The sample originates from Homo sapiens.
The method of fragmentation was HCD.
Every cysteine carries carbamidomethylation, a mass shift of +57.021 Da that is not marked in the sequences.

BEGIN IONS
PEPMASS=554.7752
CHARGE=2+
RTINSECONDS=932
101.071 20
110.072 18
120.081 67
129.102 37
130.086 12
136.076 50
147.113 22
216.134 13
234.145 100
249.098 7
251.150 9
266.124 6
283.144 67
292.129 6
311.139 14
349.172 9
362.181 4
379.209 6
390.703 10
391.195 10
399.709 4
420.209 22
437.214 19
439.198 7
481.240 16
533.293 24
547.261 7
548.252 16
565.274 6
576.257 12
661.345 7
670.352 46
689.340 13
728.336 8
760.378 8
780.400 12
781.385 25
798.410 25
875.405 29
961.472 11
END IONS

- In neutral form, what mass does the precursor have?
  Take the m/z, subtract 1.00728, multiply what remains by 2, and you get 1107.536 Da.

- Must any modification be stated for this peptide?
  Nope.

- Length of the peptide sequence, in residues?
  Length: 9 residues.

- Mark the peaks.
  101.071 immonium Q, 110.072 immonium H, 120.081 immonium F, 129.102 y1-18, 130.086 y1-17, 136.076 immonium Y, 147.113 y1, 216.134 y2-18, 234.145 y2, 251.150 int HL, 266.124 int QH, 283.144 a2, 292.129 int YQ, 311.139 b2, 349.172 y3, 379.209 int QHL, 390.703 y7-18^2, 391.195 y7-17^2, 399.709 y7^2, 420.209 y4, 437.214 int HLAD, 439.198 b3, 481.240 y8^2, 533.293 y5, 576.257 b4, 661.345 a5, 670.352 y6, 689.340 b5, 760.378 b6, 780.400 y7-18, 781.385 y7-17, 798.410 y7, 875.405 b7, 961.472 y8

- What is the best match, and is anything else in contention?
  FYQHLADSK
Reliability: 0.99
Next best: none found

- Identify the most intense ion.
  Assignment for m/z 234.145: y2, i.e. the last 2 residues (SK), charge 1+.

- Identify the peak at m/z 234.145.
  You are looking at y2 at m/z 234.145, which corresponds to the last 2 residues (SK), charge 1+.

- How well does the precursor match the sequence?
  The error is +0.8 ppm, given a calculated m/z of 554.7747.

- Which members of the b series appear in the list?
  b2, b3, b4, b5, b6 and b7.